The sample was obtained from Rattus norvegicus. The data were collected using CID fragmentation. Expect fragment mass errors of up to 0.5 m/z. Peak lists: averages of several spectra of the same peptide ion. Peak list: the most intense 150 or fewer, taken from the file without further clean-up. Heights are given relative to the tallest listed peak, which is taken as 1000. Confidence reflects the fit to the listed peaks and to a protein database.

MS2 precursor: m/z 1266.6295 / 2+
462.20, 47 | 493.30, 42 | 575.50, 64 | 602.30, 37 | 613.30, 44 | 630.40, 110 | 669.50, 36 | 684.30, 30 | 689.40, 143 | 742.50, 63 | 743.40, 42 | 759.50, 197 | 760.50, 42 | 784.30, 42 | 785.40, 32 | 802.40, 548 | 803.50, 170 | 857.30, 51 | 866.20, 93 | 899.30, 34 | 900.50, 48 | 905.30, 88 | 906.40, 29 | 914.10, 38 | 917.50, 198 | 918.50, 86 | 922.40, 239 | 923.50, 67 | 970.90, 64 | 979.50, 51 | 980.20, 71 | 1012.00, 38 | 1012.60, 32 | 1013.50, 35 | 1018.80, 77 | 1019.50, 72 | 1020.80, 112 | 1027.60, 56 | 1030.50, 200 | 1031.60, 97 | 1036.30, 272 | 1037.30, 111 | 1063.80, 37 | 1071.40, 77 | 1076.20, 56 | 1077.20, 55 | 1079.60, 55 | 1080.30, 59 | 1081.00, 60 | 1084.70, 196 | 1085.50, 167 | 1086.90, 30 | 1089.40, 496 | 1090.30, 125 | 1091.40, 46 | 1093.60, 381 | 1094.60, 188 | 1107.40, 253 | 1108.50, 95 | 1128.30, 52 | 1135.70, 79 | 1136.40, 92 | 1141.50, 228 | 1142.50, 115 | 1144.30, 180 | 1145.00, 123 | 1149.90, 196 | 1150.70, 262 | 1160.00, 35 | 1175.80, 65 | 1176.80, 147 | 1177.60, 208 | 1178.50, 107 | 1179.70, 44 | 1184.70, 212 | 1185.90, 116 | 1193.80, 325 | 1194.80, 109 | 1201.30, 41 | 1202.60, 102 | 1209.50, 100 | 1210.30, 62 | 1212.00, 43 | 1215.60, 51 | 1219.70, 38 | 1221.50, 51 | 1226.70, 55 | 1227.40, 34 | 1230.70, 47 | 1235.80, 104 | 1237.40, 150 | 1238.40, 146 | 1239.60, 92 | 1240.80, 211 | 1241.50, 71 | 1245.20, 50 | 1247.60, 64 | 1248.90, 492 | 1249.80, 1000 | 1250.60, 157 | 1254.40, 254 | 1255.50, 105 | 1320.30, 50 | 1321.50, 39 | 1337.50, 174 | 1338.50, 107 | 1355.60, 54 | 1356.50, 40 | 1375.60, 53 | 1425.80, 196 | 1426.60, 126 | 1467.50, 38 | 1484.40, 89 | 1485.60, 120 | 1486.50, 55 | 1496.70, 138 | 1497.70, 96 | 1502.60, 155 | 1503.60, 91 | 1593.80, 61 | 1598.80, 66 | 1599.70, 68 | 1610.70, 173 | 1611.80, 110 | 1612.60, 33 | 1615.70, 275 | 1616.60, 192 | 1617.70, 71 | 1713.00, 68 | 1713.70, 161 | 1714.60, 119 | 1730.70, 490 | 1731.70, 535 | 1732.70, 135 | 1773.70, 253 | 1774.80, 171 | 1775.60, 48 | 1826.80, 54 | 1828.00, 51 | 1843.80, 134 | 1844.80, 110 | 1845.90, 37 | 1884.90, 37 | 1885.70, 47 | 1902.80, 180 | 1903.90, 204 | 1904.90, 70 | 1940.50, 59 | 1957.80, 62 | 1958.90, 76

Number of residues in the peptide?
Residues: 21.

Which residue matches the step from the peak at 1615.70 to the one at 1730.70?
Measured gap 115.00 versus residue mass 115.03: a match to aspartate (D).

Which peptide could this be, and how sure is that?
NLQHHEYNAFTFLDLNLDLSK, probability 99%

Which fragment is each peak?
y4 = 462.20, y6 = 689.40, y7 = 802.40, y8 = 917.50, y9 = 1030.50, y10 = 1177.60, y12 = 1425.80, y13 = 1496.70, y14 = 1610.70, y15 = 1773.70, y16 = 1902.80, y20^2 = 1209.50, b4 = 493.30, b7 = 922.40, b8 = 1036.30, b9 = 1107.40, b10 = 1254.40, b11 = 1355.60, b12 = 1502.60, b13 = 1615.70, b14 = 1730.70, b15 = 1843.80, b16 = 1957.80, b18^2 = 1093.60, b20^2 = 1193.80, y7-H2O = 784.30, y8-NH3 = 900.50, y9-H2O = 1012.60, y9-NH3 = 1013.50, y14-NH3 = 1593.80, y16-H2O = 1884.90, b5-NH3 = 613.30, b7-NH3 = 905.30, b8-NH3 = 1019.50, b9-H2O = 1089.40, b10-NH3 = 1237.40, b11-H2O = 1337.50, b12-NH3 = 1485.60, b14-NH3 = 1713.70, b15-NH3 = 1826.80, a5 = 602.30, y7 iso1 = 803.50, b7-NH3 iso1 = 906.40, y8 iso1 = 918.50, b7 iso1 = 923.50, y9 iso1 = 1031.60, b8 iso1 = 1037.30, b9-H2O iso1 = 1090.30, b9 iso1 = 1108.50, y10 iso1 = 1178.50, b10-NH3 iso1 = 1238.40, b10 iso1 = 1255.50, b11 iso1 = 1356.50, b12-NH3 iso1 = 1486.50, y13 iso1 = 1497.70, b12 iso1 = 1503.60, y14 iso1 = 1611.80, b13 iso1 = 1616.60, b14-NH3 iso1 = 1714.60, b14 iso1 = 1731.70, y15 iso1 = 1774.80, b15-NH3 iso1 = 1828.00, b15 iso1 = 1844.80, y16 iso1 = 1903.90, b16 iso1 = 1958.90

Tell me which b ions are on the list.
b4, b7, b8, b9, b10, b11, b12, b13, b14, b15, b16, b18 and b20.

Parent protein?
NADH dehydrogenase [ubiquinone] flavoprotein 3, mitochondrial (Ndufv3, Q6PCU8), residues 73 to 93.

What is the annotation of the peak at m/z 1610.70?
The signal at m/z 1610.70 is annotated y14: the last 14 residues (NAFTFLDLNLDLSK), charge 1+.